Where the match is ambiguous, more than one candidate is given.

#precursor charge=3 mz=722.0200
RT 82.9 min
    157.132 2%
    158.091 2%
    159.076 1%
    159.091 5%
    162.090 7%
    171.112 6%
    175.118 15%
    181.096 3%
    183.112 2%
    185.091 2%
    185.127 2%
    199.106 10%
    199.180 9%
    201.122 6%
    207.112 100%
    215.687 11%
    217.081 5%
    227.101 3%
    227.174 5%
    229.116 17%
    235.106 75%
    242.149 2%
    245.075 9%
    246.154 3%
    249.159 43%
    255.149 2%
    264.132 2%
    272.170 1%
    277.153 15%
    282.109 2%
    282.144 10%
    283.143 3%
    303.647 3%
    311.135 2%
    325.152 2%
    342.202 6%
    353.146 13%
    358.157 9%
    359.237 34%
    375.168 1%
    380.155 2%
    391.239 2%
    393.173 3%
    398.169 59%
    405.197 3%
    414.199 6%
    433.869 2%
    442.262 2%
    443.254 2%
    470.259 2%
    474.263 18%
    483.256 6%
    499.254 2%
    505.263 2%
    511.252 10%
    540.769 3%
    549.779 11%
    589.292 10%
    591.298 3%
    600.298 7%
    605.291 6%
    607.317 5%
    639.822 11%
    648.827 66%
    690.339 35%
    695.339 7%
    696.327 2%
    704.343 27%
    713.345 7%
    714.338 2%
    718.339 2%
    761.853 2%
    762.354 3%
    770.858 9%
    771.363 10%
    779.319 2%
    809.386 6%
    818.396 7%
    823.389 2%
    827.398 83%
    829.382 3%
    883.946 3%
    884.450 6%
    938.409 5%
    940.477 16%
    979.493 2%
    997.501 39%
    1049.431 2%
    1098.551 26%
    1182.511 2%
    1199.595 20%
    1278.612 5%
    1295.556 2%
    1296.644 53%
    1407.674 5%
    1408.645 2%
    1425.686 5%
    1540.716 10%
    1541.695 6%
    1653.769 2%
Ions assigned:
mz,ion
157.13,int IA-CO
158.09,y1-NH3
159.08,int TG
171.11,int GL
175.12,y1
181.10,int PT-H2O
185.13,int IA
199.11,int PT
199.18,int IL-CO
201.12,int LD-CO
207.11,a2
217.08,int TD
227.10,int EP
227.17,int IL
229.12,int LD
235.11,b2
245.08,int DE
246.15,y2
249.16,int YI-CO
277.15,int YI
283.14,int FY-CO
311.14,int FY
342.20,int ILD
358.16,int LDE
359.24,y3
380.16,b3-H2O
398.17,b3
405.20,y7-H2O 2+
414.20,y7 2+
470.26,int PTTGL
474.26,y4
483.26,a4
499.25,y9 2+
505.26,int YILD
511.25,b4
540.77,y10-H2O 2+
549.78,y10 2+
589.29,y5
591.30,y11-H2O 2+
600.30,y11 2+
607.32,int PTTGLH
639.82,y12-H2O 2+
648.83,y12 2+
690.34,y6
704.34,y13-H2O 2+
713.35,y13 2+
761.85,y14-H2O 2+
762.35,y14-NH3 2+
770.86,y14 2+
771.36,y14 2+ isotope
809.39,y7-H2O
818.40,y15-H2O 2+
827.40,y7
883.95,y16 2+
884.45,y16 2+ isotope
940.48,y8
979.49,y9-H2O
997.50,y9
1098.55,y10
1199.60,y11
1296.64,y12
1407.67,y13-H2O
1425.69,y13
1540.72,y14
Call: SFYILDEPTTGLHTDDIAR
Probability correct: 99%
Mods: none
Chemical formula: C96H146N24O33
Mass error: -4.7 ppm
Backbone bonds with an ion: 17 of 18
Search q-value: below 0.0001
Order taken from the database: S1-F2

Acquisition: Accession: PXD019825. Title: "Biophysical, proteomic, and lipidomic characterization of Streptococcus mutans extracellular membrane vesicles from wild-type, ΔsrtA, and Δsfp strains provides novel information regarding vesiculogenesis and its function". The sample derives from Streptococcus mutans serotype C. Sample details: material: cytoplasmic membrane; medium: Terleckyj defined medium; genotype: srtA deletion. Protease: trypsin. MS used: Q Exactive HF.